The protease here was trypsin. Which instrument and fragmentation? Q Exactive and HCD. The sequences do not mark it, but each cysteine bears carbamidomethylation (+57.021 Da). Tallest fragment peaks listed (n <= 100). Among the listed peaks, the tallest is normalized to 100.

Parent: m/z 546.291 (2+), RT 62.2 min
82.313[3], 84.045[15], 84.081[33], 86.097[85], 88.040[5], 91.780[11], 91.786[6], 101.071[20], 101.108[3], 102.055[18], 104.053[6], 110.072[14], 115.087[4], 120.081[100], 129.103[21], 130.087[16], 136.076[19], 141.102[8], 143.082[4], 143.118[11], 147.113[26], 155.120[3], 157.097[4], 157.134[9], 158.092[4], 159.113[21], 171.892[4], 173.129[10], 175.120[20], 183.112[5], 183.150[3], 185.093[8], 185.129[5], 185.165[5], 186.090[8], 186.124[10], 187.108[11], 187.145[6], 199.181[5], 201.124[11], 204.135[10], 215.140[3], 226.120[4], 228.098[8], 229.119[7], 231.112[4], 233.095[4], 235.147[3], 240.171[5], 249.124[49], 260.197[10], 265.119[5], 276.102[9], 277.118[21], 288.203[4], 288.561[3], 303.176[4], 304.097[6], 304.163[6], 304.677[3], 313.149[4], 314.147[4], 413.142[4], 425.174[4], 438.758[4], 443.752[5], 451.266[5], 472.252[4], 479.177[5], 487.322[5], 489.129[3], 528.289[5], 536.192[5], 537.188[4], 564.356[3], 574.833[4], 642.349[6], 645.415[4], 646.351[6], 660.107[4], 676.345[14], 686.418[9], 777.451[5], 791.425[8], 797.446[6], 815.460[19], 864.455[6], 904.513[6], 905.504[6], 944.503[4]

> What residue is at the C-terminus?
Lysine (K).

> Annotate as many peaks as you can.
147.113 y1
260.197 y2
487.322 y4
686.418 y6
815.460 y7
944.503 y8
277.118 b2
129.103 y1-H2O
130.087 y1-NH3
797.446 y7-H2O
249.124 a2
314.147 int. AQN
84.045 imm E-H2O
84.081 imm K-NH3
86.097 imm L/I
101.071 imm Q
101.108 imm K
102.055 imm E
120.081 imm F

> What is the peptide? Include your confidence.
1) FEEAQNILK - 0.99

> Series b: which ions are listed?
b2.